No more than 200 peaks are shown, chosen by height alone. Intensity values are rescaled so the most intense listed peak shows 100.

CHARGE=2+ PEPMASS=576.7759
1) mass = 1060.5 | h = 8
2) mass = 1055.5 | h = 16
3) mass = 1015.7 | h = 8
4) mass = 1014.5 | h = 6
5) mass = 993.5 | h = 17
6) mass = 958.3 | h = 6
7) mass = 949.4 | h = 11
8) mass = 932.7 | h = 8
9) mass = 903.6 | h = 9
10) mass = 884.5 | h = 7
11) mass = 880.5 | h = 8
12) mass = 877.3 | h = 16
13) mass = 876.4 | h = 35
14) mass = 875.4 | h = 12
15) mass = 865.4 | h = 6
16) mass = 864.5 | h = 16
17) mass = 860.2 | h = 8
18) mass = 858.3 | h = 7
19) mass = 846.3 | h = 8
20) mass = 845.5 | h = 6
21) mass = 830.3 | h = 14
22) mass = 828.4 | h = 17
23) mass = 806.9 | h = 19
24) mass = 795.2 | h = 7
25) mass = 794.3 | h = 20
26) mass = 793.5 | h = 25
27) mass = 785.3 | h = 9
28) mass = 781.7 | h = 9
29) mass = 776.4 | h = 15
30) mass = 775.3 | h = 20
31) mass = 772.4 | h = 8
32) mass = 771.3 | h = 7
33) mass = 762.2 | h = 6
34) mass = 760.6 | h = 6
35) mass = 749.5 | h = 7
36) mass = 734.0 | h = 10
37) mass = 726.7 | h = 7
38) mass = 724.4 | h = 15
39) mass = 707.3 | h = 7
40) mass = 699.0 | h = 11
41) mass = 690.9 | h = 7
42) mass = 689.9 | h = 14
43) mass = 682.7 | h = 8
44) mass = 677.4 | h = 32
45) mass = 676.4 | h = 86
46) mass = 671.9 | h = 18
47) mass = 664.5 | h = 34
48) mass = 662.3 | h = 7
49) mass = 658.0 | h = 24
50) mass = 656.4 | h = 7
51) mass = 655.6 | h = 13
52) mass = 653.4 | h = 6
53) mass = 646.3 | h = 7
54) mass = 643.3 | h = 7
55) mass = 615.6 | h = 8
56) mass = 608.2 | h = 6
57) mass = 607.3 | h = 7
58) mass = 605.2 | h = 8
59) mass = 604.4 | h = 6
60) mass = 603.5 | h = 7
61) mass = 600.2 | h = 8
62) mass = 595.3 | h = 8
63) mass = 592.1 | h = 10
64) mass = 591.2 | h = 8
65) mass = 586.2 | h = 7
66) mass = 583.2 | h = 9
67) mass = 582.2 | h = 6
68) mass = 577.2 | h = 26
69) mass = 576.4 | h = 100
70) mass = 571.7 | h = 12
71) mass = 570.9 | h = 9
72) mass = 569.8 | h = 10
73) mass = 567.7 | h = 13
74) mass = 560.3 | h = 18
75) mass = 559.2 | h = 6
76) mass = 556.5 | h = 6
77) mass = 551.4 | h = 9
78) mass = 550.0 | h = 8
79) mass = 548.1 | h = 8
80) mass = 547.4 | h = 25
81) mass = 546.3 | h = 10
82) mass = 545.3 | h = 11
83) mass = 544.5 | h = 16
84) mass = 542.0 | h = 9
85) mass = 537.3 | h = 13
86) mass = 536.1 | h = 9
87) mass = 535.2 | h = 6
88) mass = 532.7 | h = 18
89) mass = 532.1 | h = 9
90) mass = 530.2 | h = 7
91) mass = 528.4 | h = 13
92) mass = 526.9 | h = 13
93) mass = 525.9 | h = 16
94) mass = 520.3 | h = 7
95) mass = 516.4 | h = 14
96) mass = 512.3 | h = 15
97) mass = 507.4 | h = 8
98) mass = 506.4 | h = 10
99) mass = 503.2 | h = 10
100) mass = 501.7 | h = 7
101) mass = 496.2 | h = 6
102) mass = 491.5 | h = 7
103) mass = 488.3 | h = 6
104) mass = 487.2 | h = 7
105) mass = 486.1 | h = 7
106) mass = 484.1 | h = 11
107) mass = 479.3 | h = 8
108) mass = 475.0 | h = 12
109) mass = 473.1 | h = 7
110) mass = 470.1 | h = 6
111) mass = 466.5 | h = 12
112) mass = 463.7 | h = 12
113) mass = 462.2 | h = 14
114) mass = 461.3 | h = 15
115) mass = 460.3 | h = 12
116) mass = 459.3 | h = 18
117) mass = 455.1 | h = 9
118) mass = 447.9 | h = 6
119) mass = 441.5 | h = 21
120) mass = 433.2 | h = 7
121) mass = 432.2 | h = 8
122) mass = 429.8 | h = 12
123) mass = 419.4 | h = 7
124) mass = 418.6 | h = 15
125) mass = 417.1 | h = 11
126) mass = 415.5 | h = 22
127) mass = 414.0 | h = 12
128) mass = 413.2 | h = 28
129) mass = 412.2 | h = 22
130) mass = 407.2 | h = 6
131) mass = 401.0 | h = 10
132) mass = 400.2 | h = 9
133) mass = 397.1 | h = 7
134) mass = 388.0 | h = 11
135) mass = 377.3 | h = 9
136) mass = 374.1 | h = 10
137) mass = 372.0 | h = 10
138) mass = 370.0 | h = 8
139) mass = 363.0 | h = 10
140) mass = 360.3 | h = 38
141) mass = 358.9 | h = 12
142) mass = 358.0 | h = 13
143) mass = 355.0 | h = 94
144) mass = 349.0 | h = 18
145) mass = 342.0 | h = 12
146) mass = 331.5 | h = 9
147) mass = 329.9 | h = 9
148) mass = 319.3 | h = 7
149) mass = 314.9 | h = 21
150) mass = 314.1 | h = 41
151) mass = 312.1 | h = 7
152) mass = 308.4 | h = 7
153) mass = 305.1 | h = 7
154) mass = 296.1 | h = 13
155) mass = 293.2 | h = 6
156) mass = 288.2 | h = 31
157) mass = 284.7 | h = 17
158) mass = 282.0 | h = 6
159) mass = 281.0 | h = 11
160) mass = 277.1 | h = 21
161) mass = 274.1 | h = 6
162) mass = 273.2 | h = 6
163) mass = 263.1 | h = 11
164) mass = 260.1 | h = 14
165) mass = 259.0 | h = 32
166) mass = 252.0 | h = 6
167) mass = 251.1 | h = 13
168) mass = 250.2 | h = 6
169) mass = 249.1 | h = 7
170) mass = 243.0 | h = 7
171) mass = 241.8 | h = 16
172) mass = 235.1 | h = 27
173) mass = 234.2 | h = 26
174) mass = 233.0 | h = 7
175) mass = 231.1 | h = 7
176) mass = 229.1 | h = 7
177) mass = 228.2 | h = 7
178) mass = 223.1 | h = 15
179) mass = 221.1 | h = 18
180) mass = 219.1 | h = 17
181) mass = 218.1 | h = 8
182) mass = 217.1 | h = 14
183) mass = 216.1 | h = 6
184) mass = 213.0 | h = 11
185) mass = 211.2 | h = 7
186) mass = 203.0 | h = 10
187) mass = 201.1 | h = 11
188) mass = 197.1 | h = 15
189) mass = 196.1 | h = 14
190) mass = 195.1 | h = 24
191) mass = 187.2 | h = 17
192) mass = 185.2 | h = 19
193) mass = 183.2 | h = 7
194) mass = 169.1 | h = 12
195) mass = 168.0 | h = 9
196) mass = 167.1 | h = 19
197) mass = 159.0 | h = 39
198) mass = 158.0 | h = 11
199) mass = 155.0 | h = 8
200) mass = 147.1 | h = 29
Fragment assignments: 147.1 -> y(1); 234.2 -> y(2); 547.4 -> y(5); 676.4 -> y(6); 876.4 -> y(8); 277.1 -> b(2); 288.2 -> y(3)-NH3; 259.0 -> b(2)-H2O; 459.3 -> b(4)-H2O; 249.1 -> a(2); 677.4 -> y(6) iso1; 877.3 -> y(8) iso1
Peptide matches:
1. EM(ox)TVEELASK (very high, 99%)
Formula: C47H81N11O20S
Precursor mass error: -0.7 ppm
Intensity explained: 13%
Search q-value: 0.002
Source protein: Large ribosomal subunit protein uL29 (rpmC, D6GQ64)
Organism: Filifactor alocis
Measured neutral mass: 1151.537 Da

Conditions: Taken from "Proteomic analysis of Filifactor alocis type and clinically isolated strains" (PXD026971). The sample was taken from Filifactor alocis. The digestion used trypsin. Acquisition: HCD on Orbitrap Fusion. Fragment tolerance: 0.5 m/z.